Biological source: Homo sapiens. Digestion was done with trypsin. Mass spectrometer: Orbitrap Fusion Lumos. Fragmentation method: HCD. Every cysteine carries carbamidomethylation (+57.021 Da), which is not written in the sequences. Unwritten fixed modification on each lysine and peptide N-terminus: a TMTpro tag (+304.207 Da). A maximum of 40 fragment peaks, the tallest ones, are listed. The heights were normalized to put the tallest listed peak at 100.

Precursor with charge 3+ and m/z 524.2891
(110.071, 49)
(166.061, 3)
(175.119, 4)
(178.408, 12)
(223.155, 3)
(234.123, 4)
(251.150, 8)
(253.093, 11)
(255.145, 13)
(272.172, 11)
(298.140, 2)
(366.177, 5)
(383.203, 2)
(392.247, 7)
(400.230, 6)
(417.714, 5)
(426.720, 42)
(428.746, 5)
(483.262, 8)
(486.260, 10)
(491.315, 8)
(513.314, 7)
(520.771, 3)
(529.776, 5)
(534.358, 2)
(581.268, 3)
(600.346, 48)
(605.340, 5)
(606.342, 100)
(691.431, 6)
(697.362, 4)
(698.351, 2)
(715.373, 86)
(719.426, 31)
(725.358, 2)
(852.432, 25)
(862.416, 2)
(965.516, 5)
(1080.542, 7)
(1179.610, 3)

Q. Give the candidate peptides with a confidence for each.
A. SVDIHDSIQPR, probability 99%

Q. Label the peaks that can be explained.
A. y1 (175.12) | y2 (272.17) | y3 (400.23) | y4 (513.31) | y5 (600.35) | y6 (715.37) | y7 (852.43) | y7(2+) (426.72) | y8 (965.52) | y8(2+) (483.26) | y9 (1080.54) | y10 (1179.61) | b1 (392.25) | b2 (491.32) | b3 (606.34) | b4 (719.43) | b5(2+) (428.75) | b6(2+) (486.26) | b7(2+) (529.78) | y2-NH3 (255.15) | y3-NH3 (383.20) | y6-H2O (697.36) | y6-NH3 (698.35) | y7-H2O(2+) (417.71) | b7-H2O(2+) (520.77) | a4 (691.43) | int(IH-CO) (223.16) | int(IH) (251.15) | int(HD) (253.09) | int(DIH) (366.18) | imm(H) (110.07)

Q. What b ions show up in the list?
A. b1, b2, b3, b4, b5, b6 and b7.

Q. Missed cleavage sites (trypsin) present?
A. Count: 0.